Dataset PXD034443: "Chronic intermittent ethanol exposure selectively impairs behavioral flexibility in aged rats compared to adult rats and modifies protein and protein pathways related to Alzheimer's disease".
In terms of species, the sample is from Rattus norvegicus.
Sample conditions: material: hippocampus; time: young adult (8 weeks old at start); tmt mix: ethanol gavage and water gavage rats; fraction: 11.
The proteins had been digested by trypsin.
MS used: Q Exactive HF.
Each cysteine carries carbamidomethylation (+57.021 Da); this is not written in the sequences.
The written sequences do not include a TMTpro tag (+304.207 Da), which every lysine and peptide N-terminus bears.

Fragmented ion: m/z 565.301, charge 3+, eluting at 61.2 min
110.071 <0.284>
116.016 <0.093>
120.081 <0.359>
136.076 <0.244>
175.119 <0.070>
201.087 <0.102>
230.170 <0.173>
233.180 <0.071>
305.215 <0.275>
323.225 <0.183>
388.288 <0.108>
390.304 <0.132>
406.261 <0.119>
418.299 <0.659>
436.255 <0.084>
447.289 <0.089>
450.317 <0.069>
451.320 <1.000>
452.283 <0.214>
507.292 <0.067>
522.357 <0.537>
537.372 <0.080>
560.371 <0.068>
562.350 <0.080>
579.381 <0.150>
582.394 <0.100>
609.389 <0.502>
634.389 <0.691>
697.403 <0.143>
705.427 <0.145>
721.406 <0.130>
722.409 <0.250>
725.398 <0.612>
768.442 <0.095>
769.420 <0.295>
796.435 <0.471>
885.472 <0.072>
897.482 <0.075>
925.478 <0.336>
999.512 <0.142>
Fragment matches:
m/z 451.320: y1
m/z 522.357: y2
m/z 609.389: y3
m/z 769.420: y4
m/z 418.299: b1
m/z 725.398: b3
m/z 796.435: b4
m/z 925.478: b5
m/z 390.304: a1
m/z 537.372: a2
m/z 697.403: a3
m/z 768.442: a4
m/z 897.482: a5
m/z 201.087: int(AE)
m/z 120.081: imm. F
m/z 305.215: tag ion
Rank 1: IFCAECSAK
Posterior probability: 0.99
Alternatives: -
Chemical formula: C61[13C]14H122N14[15N]4O21S2
Calculated monoisotopic mass: 1692.8824 Da
Intensity explained: 61%
Bonds covered: 7 of 8
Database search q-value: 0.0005
Protein's organism: Rattus norvegicus
Order not shown by the fragments: F2-C3